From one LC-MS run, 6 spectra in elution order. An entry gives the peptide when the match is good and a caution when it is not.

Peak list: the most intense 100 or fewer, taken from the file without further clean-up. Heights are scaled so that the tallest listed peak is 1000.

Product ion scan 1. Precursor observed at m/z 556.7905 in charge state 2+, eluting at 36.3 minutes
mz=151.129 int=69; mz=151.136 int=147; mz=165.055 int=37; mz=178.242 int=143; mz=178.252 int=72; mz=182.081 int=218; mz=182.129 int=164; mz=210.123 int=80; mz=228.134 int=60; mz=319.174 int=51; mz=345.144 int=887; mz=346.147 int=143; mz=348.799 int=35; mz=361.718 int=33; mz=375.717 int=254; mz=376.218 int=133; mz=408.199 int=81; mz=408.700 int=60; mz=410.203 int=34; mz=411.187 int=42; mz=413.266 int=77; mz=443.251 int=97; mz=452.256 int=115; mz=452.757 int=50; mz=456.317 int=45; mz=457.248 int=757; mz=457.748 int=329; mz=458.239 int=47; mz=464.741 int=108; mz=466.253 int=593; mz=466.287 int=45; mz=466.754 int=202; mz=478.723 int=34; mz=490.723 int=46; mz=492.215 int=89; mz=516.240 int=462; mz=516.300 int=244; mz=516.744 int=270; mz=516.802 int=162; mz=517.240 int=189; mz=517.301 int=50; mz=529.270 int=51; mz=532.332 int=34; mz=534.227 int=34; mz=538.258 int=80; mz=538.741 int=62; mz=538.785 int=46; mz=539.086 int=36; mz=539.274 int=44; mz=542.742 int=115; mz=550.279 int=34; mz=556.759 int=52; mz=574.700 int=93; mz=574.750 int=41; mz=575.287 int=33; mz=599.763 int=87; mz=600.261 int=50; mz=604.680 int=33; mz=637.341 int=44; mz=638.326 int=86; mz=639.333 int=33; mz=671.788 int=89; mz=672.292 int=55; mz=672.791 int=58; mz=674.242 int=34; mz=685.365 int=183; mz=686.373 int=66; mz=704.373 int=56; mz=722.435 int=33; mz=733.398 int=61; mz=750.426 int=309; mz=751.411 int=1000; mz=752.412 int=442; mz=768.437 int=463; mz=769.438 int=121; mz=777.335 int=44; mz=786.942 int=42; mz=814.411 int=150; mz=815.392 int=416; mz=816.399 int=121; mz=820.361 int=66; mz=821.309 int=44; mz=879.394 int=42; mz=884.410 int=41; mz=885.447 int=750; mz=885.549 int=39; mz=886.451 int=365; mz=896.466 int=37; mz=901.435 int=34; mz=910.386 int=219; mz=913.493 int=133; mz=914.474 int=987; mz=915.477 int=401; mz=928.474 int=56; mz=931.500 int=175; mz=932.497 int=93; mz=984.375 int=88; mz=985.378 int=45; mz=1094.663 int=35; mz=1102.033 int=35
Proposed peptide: QVAERALYY
Estimated probability: 0.99
Error: +0.2 ppm
Peak labels: 182.081 -> y1, 345.144 -> y2, 529.270 -> y4, 685.365 -> y5, 814.411 -> y6, 885.447 -> y7, 228.134 -> b2, 768.437 -> b7, 931.500 -> b8, 466.253 -> b8^2, 210.123 -> b2-H2O, 410.203 -> b4-H2O, 411.187 -> b4-NH3, 637.341 -> b6-H2O, 638.326 -> b6-NH3, 319.174 -> b6-H2O^2, 750.426 -> b7-H2O, 751.411 -> b7-NH3, 375.717 -> b7-H2O^2, 913.493 -> b8-H2O, 914.474 -> b8-NH3, 457.248 -> b8-H2O^2, 346.147 -> y2 isotope, 376.218 -> b7-H2O^2 isotope, 457.748 -> b8-H2O^2 isotope, 466.754 -> b8^2 isotope, 639.333 -> b6-NH3 isotope, 686.373 -> y5 isotope, 752.412 -> b7-NH3 isotope, 769.438 -> b7 isotope, 886.451 -> y7 isotope, 915.477 -> b8-NH3 isotope, 932.497 -> b8 isotope

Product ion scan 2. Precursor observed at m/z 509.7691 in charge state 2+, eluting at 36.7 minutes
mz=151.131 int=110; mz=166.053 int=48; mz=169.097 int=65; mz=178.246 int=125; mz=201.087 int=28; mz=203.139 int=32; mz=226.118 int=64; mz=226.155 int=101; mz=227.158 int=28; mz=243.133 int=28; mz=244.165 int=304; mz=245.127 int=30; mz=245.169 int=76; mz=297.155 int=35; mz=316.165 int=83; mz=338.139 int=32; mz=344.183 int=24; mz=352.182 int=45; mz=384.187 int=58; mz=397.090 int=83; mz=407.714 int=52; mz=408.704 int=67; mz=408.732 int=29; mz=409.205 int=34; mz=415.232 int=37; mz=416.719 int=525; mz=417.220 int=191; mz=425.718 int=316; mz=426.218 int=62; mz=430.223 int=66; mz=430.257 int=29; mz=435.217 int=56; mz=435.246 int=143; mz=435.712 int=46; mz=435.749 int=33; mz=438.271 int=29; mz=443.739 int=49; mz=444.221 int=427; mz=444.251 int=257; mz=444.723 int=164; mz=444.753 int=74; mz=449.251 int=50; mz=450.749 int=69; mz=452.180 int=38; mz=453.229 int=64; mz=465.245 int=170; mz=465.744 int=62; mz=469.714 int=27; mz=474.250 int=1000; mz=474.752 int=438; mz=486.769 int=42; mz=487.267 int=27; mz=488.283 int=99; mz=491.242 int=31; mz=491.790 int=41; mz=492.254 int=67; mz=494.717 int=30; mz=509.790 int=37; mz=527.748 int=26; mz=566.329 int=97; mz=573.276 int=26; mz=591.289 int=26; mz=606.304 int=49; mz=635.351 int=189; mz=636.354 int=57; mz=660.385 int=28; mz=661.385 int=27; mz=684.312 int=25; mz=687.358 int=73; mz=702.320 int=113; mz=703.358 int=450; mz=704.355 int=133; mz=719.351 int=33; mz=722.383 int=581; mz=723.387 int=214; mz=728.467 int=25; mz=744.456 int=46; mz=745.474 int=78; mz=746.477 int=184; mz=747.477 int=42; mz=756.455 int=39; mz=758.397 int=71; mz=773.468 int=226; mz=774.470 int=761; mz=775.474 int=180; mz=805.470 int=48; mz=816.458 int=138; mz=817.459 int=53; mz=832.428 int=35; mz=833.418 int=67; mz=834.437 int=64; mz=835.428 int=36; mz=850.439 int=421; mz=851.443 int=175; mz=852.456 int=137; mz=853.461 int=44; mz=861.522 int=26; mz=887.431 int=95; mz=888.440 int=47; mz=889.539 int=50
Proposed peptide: APQSFRAEL
Estimated probability: 0.99
Error: -0.7 ppm
Organism: Homo sapiens
Peak labels: 488.283 -> y4, 635.351 -> y5, 722.383 -> y6, 850.439 -> y7, 474.250 -> y8^2, 169.097 -> b2, 297.155 -> b3, 384.187 -> b4, 687.358 -> b6, 344.183 -> b6^2, 758.397 -> b7, 887.431 -> b8, 444.221 -> b8^2, 243.133 -> y2-H2O, 832.428 -> y7-H2O, 833.418 -> y7-NH3, 416.719 -> y7-H2O^2, 465.245 -> y8-H2O^2, 435.217 -> b8-H2O^2, 435.712 -> b8-NH3^2, 201.087 -> AE internal, 226.118 -> PQ internal, 417.220 -> y7-H2O^2 isotope, 444.723 -> b8^2 isotope, 465.744 -> y8-H2O^2 isotope, 474.752 -> y8^2 isotope, 636.354 -> y5 isotope, 723.387 -> y6 isotope, 851.443 -> y7 isotope, 888.440 -> b8 isotope

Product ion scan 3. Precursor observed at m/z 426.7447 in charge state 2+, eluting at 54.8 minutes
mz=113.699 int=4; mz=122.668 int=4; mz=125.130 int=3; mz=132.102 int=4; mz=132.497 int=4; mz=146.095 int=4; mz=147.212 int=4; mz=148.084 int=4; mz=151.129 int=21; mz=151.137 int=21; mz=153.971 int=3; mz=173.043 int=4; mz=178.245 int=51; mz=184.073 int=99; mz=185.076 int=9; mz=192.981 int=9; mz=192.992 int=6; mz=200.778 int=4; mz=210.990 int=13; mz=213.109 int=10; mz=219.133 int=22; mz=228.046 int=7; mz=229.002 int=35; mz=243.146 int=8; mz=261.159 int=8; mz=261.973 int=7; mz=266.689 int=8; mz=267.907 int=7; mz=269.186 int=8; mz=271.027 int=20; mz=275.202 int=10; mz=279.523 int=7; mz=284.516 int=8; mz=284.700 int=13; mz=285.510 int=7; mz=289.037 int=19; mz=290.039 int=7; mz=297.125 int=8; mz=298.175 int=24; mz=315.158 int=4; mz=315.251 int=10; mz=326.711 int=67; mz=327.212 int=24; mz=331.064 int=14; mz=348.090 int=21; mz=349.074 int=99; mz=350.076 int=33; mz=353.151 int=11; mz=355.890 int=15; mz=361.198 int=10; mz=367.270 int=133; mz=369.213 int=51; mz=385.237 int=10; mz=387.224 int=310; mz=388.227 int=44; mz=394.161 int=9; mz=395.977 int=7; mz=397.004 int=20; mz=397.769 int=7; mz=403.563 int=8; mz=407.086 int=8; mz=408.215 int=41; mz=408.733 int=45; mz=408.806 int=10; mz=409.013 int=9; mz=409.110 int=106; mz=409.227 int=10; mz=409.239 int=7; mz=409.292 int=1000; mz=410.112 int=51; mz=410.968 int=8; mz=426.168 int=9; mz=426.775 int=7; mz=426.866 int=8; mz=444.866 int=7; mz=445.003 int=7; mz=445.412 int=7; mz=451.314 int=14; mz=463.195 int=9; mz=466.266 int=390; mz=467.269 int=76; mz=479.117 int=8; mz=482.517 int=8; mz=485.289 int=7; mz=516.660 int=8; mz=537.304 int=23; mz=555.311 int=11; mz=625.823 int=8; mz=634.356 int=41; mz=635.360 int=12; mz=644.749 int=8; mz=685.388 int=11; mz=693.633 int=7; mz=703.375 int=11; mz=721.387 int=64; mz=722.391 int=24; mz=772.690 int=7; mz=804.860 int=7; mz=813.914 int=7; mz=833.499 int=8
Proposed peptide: SPLPAPASL
Estimated probability: 0.75
Peak labels: 132.102 -> y1, 219.133 -> y2, 387.224 -> y4, 555.311 -> y6, 298.175 -> b3, 466.266 -> b5, 634.356 -> b7, 721.387 -> b8, 369.213 -> y4-H2O, 537.304 -> y6-H2O, 703.375 -> b8-H2O, 388.227 -> y4 isotope, 467.269 -> b5 isotope, 635.360 -> b7 isotope, 722.391 -> b8 isotope

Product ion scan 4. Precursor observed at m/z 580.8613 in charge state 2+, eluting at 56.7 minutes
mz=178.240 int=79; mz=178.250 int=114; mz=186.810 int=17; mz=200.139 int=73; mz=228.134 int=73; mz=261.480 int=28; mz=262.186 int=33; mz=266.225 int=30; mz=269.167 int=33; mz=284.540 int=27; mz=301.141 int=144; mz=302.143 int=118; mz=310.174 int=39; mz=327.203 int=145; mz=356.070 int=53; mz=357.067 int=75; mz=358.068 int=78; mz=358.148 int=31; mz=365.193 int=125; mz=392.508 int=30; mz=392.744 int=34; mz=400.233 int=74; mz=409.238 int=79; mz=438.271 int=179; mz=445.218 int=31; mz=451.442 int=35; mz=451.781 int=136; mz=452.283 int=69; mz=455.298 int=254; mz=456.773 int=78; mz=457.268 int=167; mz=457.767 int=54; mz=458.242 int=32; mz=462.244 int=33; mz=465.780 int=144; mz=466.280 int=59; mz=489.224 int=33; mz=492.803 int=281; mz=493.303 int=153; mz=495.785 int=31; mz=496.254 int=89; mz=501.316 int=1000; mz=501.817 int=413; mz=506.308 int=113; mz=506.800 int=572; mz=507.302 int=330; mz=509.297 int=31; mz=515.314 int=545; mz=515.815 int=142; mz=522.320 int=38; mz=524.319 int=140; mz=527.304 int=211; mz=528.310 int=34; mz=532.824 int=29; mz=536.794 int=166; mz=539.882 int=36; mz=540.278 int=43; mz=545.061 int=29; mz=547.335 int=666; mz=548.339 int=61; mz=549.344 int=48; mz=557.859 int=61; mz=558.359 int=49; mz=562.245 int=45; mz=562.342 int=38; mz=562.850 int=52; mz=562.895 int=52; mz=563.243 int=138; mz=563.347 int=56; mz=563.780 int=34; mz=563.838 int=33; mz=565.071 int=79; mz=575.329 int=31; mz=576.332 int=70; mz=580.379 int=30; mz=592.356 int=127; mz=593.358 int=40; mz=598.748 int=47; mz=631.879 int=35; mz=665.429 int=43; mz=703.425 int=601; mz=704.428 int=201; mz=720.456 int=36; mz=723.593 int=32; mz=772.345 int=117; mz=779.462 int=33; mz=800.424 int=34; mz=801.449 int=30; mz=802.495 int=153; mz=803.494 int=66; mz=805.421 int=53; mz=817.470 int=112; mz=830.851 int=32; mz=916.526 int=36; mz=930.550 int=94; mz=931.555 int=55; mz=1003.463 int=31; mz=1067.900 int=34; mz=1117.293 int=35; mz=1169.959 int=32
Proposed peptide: [Gln->pyro-Glu]-QPRPLKNLVL
Estimated probability: 0.99
Error: +0.3 ppm
Organism: Homo sapiens
Peak labels: 365.193 -> b3, 462.244 -> b4, 575.329 -> b5, 703.425 -> b6, 817.470 -> b7, 409.238 -> b7^2, 930.550 -> b8, 465.780 -> b8^2, 515.314 -> b9^2, 445.218 -> b4-NH3, 400.233 -> b7-H2O^2, 456.773 -> b8-H2O^2, 457.268 -> b8-NH3^2, 506.308 -> b9-H2O^2, 506.800 -> b9-NH3^2, 547.335 -> a5, 327.203 -> NLV internal, 455.298 -> KNLV internal, 457.767 -> b8-NH3^2 isotope, 466.280 -> b8^2 isotope, 507.302 -> b9-NH3^2 isotope, 515.815 -> b9^2 isotope, 548.339 -> a5 isotope, 704.428 -> b6 isotope, 931.555 -> b8 isotope

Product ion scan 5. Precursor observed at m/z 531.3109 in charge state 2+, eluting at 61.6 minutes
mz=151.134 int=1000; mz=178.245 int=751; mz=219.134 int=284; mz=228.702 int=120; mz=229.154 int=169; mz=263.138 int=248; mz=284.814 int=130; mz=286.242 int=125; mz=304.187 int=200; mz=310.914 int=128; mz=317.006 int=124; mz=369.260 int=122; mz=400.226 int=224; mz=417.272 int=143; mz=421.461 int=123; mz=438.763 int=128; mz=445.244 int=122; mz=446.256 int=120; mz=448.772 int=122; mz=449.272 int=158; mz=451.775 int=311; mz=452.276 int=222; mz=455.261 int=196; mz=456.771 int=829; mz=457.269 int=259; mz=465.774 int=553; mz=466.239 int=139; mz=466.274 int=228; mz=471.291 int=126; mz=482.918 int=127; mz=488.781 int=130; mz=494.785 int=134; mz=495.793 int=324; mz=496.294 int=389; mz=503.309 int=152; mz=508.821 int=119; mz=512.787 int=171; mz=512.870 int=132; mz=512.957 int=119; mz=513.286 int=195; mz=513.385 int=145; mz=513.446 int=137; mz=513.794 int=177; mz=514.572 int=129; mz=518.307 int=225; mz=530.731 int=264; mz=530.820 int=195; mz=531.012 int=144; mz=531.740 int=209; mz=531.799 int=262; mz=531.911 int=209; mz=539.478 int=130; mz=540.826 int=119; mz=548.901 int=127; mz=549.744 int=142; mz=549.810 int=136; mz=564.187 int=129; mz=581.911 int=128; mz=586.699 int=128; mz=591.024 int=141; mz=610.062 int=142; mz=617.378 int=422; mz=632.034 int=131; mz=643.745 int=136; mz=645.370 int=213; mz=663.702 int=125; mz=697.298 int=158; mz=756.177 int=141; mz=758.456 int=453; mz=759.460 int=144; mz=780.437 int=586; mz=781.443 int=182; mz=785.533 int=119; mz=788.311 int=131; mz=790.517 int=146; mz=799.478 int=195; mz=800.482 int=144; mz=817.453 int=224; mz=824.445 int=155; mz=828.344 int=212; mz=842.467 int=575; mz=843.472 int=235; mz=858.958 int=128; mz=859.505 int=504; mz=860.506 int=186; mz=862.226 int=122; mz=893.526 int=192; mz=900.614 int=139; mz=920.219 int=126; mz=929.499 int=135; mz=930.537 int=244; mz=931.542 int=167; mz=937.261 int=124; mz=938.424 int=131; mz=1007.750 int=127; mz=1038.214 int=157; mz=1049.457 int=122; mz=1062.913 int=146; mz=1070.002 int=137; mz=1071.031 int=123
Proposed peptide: APIYVRVPF
Estimated probability: 0.90
Error: +0.3 ppm
Organism: Homo sapiens
Peak labels: 263.138 -> y2, 518.307 -> y4, 617.378 -> y5, 780.437 -> y6, 893.526 -> y7, 495.793 -> y8^2, 445.244 -> b4, 799.478 -> b7, 448.772 -> b8^2, 496.294 -> y8^2 isotope, 781.443 -> y6 isotope, 800.482 -> b7 isotope

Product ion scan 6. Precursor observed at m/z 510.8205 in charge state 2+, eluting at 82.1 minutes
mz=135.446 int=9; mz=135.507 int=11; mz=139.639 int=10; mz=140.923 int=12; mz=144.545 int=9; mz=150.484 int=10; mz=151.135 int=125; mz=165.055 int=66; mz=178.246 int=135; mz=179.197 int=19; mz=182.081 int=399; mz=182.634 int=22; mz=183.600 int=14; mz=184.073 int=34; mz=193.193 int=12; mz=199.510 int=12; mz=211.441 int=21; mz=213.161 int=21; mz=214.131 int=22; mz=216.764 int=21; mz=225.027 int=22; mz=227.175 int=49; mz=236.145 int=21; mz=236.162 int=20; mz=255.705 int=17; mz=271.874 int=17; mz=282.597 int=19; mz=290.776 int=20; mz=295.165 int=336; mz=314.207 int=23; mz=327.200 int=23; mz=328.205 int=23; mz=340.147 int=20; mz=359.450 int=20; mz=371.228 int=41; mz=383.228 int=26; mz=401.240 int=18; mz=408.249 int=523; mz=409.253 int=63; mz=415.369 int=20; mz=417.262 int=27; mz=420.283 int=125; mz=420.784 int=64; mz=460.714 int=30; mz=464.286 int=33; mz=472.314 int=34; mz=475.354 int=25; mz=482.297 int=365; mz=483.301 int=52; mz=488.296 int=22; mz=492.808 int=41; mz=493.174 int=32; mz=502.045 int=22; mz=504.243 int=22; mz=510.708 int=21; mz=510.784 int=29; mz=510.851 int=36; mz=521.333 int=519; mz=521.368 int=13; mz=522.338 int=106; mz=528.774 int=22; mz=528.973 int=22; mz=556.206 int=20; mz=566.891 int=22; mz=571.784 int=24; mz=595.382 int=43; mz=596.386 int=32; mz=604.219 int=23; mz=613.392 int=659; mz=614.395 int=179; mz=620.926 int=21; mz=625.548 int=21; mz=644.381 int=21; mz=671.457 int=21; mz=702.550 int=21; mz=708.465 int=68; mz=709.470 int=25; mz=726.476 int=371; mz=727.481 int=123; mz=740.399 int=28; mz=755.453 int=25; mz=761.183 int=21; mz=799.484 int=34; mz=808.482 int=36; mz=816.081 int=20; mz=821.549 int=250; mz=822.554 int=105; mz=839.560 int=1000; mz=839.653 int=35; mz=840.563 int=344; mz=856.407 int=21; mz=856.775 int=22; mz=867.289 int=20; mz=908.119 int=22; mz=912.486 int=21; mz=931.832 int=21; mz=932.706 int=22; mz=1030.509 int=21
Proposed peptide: IVTSVLLLY
Estimated probability: 0.99
Error: -0.2 ppm
Peak labels: 182.081 -> y1, 295.165 -> y2, 408.249 -> y3, 521.333 -> y4, 808.482 -> y7, 213.161 -> b2, 314.207 -> b3, 401.240 -> b4, 613.392 -> b6, 726.476 -> b7, 839.560 -> b8, 383.228 -> b4-H2O, 482.297 -> b5-H2O, 595.382 -> b6-H2O, 708.465 -> b7-H2O, 821.549 -> b8-H2O, 227.175 -> LL internal, 409.253 -> y3 isotope, 483.301 -> b5-H2O isotope, 522.338 -> y4 isotope, 596.386 -> b6-H2O isotope, 614.395 -> b6 isotope, 709.470 -> b7-H2O isotope, 727.481 -> b7 isotope, 822.554 -> b8-H2O isotope, 840.563 -> b8 isotope

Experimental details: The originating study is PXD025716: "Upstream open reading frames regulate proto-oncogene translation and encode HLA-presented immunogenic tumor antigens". Sample: Homo sapiens. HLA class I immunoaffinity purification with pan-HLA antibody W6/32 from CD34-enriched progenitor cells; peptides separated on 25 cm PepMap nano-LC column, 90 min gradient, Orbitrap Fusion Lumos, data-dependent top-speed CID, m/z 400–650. Sample conditions: material: CD34-enriched hematopoietic progenitor cells from mobilized blood; clinical group: benign (no hematological malignancy); extract: HLA class I peptides (W6/32 immunoaffinity); method: nano-LC-MS/MS, Orbitrap Fusion Lumos, CID, positive. Measurement was carried out with no protease digestion. Fragmentation was done with CID.